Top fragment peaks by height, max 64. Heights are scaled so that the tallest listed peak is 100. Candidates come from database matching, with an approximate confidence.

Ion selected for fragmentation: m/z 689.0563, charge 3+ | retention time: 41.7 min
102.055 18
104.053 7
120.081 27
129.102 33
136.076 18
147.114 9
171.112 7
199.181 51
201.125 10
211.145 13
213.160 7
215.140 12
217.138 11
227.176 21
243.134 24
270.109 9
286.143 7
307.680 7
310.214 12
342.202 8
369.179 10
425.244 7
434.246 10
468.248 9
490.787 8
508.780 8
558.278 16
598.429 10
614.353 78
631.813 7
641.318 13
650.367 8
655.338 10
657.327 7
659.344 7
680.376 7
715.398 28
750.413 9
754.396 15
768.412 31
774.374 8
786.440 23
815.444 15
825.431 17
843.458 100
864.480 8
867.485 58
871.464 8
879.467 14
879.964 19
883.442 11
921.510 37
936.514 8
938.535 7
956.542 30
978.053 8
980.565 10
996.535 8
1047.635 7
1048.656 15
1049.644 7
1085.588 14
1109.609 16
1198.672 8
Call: LLDTDPLVLEIGATPGDVVK
Estimated confidence: 0.99
Modifications: none; Calculated monoisotopic mass: 2064.1354 Da; Precursor mass error: +5.6 ppm; Share of listed intensity explained: 65%; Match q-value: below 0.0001; Taxon: Methanococcus maripaludis; Neutral mass: 2064.147 Da
Peak labels: 147.11 y1 +K | 614.35 y6 | 307.68 y6^2 | 715.40 y7 +T | 786.44 y8 +A | 843.46 y9 +G | 956.54 y10 +I | 1085.59 y11 +E | 1198.67 y12 +L | 227.18 b2 +LL | 342.20 b3 +D | 558.28 b5 +TD | 655.34 b6 +P | 768.41 b7 +L | 867.49 b8 +V | 980.57 b9 +L | 1109.61 b10 +E | 129.10 y1-H2O | 938.54 y10-H2O | 425.24 b4-H2O | 750.41 b7-H2O | 199.18 a2 | 171.11 internal IG | 211.15 internal PL | 213.16 internal LV | 215.14 internal LE-CO | 243.13 internal LE | 270.11 internal PGD | 310.21 internal PLV | 369.18 internal PGDV | 468.25 internal PGDVV | 102.06 E immonium

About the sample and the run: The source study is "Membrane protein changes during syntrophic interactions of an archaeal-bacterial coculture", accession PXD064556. The study covers Nitratidesulfovibrio vulgaris str. Hildenborough and Methanococcus maripaludis S2. Recorded for this sample: treatment: monoculture; material: whole cells; medium: CCMA medium, anaerobic, 37 °C; time: stationary phase. The protease used was trypsin. How were the spectra acquired? On Orbitrap Exploris 480, using HCD.